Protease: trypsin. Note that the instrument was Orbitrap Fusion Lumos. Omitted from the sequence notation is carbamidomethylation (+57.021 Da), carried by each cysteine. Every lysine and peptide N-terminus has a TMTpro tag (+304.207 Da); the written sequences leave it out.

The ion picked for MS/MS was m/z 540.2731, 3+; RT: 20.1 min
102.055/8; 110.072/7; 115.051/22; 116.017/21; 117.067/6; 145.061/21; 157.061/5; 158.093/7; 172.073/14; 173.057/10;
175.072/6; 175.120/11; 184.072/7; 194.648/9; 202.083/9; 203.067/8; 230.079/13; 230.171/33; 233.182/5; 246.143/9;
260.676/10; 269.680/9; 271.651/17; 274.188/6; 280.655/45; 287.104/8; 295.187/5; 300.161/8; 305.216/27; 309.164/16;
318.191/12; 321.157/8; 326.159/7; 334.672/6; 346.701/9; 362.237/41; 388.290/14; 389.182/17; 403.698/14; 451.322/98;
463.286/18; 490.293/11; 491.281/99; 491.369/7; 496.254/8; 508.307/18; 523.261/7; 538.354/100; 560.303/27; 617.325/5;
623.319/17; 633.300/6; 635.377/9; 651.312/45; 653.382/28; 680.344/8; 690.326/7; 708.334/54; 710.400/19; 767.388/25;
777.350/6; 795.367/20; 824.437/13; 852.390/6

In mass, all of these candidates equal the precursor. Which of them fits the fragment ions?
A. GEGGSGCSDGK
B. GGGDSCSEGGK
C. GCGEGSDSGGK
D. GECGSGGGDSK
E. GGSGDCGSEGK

Chosen: D (GECGSGGGDSK). Matched b and y ion counts: 4 for A, 2 for B, 4 for C, 11 for D and 2 for E.

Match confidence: confident, 99%
Fragment ions:
451.32  y1
538.35  y2
269.68  y2++
653.38  y3
710.40  y4
362.24  b1
491.28  b2
651.31  b3
708.33  b4
795.37  b5
852.39  b6
260.68  y2-H2O++
635.38  y3-H2O
318.19  y3-H2O++
346.70  y4-H2O++
633.30  b3-H2O
690.33  b4-H2O
777.35  b5-H2O
463.29  a2
623.32  a3
115.05  GG internal
117.07  GS-CO internal
145.06  GS internal
172.07  GGG internal
173.06  GD internal
175.07  DS-CO internal
184.07  GSG-H2O internal
202.08  GSG internal
203.07  DS internal
230.08  GGD internal
102.06  imm(E)
305.22  tag ion